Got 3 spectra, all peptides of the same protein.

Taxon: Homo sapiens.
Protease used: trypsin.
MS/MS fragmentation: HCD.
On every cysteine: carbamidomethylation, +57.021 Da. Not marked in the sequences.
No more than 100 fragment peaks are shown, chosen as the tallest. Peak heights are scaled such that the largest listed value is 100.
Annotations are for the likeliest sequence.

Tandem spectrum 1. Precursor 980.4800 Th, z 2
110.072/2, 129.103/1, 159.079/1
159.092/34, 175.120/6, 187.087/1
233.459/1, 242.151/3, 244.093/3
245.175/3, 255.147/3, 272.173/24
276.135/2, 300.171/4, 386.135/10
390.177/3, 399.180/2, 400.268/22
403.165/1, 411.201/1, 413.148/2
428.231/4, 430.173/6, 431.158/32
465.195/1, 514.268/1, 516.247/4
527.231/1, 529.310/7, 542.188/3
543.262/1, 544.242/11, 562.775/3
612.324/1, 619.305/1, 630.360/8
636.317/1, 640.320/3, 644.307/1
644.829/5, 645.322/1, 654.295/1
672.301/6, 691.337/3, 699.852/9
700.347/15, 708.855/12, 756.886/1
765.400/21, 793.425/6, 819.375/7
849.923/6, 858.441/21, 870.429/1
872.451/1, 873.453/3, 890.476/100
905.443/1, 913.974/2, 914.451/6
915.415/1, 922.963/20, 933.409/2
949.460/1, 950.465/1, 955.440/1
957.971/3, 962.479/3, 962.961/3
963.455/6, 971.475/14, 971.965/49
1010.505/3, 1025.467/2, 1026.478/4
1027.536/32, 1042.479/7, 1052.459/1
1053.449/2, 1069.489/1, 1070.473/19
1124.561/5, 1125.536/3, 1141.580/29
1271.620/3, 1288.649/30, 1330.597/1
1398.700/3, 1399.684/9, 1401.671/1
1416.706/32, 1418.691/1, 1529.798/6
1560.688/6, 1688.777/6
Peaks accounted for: 110.072 -> H immonium; 159.092 -> W immonium; 175.120 -> y1; 242.151 -> internal-IQ; 255.147 -> y2-NH3; 272.173 -> y2; 276.135 -> internal-QF; 300.171 -> internal-WI; 390.177 -> internal-QFN; 399.180 -> internal-FNH; 400.268 -> y3; 403.165 -> a3; 413.148 -> b3-H2O; 428.231 -> internal-WIQ; 431.158 -> b3; 514.268 -> y8^2; 516.247 -> a4; 527.231 -> b8-NH3^2; 529.310 -> y4; 544.242 -> b4; 562.775 -> y9-NH3^2; 630.360 -> y5; 636.317 -> y10-NH3^2; 644.307 -> a5; 644.829 -> y10^2; 654.295 -> b5-H2O; 672.301 -> b5; 699.852 -> y11-H2O^2; 700.347 -> y11-NH3^2; 708.855 -> y11^2; 756.886 -> y12-NH3^2; 765.400 -> y12^2; 793.425 -> y6; 819.375 -> b6; 849.923 -> y13-NH3^2; 858.441 -> y13^2; 873.453 -> y7-NH3; 890.476 -> y7; 914.451 -> y14-NH3^2; 922.963 -> y14^2; 933.409 -> b7; 971.475 -> precursor-H2O^2; 971.965 -> precursor-NH3^2; 1010.505 -> y8-NH3; 1027.536 -> y8; 1042.479 -> a8; 1052.459 -> b8-H2O; 1053.449 -> b8-NH3; 1070.473 -> b8; 1124.561 -> y9-NH3; 1141.580 -> y9; 1271.620 -> y10-NH3; 1288.649 -> y10; 1330.597 -> b10; 1398.700 -> y11-H2O; 1399.684 -> y11-NH3; 1416.706 -> y11; 1529.798 -> y12; 1560.688 -> b12; 1688.777 -> b13
Match: N[Deamidated]EWIQFNHPYTEKPR (99%)

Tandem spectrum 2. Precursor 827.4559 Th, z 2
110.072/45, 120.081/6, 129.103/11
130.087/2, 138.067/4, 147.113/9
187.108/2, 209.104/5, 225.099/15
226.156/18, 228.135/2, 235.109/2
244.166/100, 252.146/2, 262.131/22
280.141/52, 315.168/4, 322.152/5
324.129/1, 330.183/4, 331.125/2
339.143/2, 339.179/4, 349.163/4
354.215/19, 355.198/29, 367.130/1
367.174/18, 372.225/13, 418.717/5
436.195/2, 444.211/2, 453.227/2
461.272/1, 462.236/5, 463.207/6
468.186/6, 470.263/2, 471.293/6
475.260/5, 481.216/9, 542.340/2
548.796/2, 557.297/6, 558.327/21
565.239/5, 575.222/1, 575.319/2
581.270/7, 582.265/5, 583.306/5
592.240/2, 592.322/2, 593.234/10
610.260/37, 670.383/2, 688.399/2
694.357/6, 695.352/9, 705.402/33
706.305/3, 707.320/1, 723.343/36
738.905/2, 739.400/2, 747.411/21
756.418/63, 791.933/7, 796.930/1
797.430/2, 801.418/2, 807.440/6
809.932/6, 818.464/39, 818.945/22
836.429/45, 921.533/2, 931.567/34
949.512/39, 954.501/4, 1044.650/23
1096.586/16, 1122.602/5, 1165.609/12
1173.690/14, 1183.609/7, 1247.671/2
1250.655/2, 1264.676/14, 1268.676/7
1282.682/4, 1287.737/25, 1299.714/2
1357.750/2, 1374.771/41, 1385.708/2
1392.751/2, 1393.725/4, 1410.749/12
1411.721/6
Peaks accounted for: 110.072 -> H immonium; 120.081 -> F immonium; 129.103 -> y1-H2O; 130.087 -> y1-NH3; 147.113 -> y1; 187.108 -> internal-SV; 209.104 -> internal-AH; 225.099 -> internal-HS; 226.156 -> y2-H2O; 228.135 -> internal-VQ; 235.109 -> internal-FS; 244.166 -> y2; 252.146 -> a3; 262.131 -> b3-H2O; 280.141 -> b3; 315.168 -> internal-SVQ; 331.125 -> internal-SNE; 339.143 -> internal-HSN; 339.179 -> a4; 349.163 -> b4-H2O; 354.215 -> y3-H2O; 355.198 -> y3-NH3; 367.174 -> b4; 372.225 -> y3; 418.717 -> b8^2; 444.211 -> internal-SNEI; 462.236 -> internal-FSVQ; 463.207 -> b5-H2O; 468.186 -> internal-HSNE; 470.263 -> internal-NEIL; 471.293 -> y4; 475.260 -> b9^2; 481.216 -> b5; 548.796 -> b10^2; 558.327 -> y5; 582.265 -> a6; 583.306 -> b11-H2O^2; 593.234 -> b6-NH3; 610.260 -> b6; 695.352 -> a7; 705.402 -> y6; 723.343 -> b7; 747.411 -> y13-H2O^2; 756.418 -> y13^2; 791.933 -> y14^2; 818.945 -> precursor-NH3^2; 836.429 -> b8; 931.567 -> y8; 949.512 -> b9; 1044.650 -> y9; 1096.586 -> b10; 1165.609 -> b11-H2O; 1173.690 -> y10; 1183.609 -> b11; 1264.676 -> b12-H2O; 1282.682 -> b12; 1287.737 -> y11; 1357.750 -> y12-NH3; 1374.771 -> y12; 1393.725 -> b13-NH3; 1410.749 -> b13
Match: AAHSNEILIFSVQPK (99%)

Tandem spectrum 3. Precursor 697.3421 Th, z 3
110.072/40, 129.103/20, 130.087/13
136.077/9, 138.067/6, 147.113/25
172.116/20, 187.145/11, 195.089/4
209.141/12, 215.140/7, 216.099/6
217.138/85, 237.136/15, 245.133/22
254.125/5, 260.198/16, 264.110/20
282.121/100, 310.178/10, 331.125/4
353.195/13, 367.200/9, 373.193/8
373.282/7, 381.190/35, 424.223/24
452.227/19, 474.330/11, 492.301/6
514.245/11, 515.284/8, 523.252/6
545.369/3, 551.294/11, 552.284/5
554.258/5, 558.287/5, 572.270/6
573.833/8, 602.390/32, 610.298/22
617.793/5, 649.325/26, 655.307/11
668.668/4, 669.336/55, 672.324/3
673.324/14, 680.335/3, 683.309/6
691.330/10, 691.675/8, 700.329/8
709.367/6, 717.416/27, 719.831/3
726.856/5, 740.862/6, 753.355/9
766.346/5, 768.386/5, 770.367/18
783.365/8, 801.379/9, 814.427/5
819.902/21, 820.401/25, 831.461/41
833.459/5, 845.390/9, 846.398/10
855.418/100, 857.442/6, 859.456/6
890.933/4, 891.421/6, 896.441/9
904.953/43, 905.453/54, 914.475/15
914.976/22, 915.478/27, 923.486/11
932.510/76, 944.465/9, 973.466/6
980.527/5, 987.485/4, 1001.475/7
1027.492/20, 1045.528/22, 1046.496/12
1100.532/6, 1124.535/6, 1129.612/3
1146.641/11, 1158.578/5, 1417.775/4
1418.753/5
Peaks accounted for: 110.072 -> H immonium; 129.103 -> y1-H2O; 130.087 -> y1-NH3; 136.077 -> Y immonium; 147.113 -> y1; 195.089 -> internal-GH; 209.141 -> internal-HV-CO; 237.136 -> internal-HV; 254.125 -> a3; 264.110 -> b3-H2O; 282.121 -> b3; 310.178 -> y2; 353.195 -> a4; 367.200 -> y3; 381.190 -> b4; 424.223 -> y4; 452.227 -> b5; 551.294 -> b6; 554.258 -> y9-NH3^2; 610.298 -> y5; 617.793 -> b12^2; 649.325 -> y17^3; 669.336 -> y11^2; 691.330 -> b13^2; 709.367 -> y6; 726.856 -> y12^2; 740.862 -> b14^2; 753.355 -> b8; 770.367 -> y13^2; 819.902 -> y14^2; 820.401 -> y14^2 M+1; 855.418 -> y15^2; 890.933 -> b17^2; 896.441 -> y16-NH3^2; 904.953 -> y16^2; 905.453 -> y16^2 M+1; 987.485 -> y8; 1124.535 -> y9
Match: SGHVAVSDGRHMFVWGGYK (99%)

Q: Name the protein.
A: Kelch domain-containing protein 2 (KLHDC2, Q9Y2U9).

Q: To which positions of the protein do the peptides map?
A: SGHVAVSDGRHMFVWGGYK (33-51), NEWIQFNHPYTEKPR (305-319), AAHSNEILIFSVQPK (348-362).

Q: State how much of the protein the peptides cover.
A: Sequence coverage is 12% (49 of 406 residues).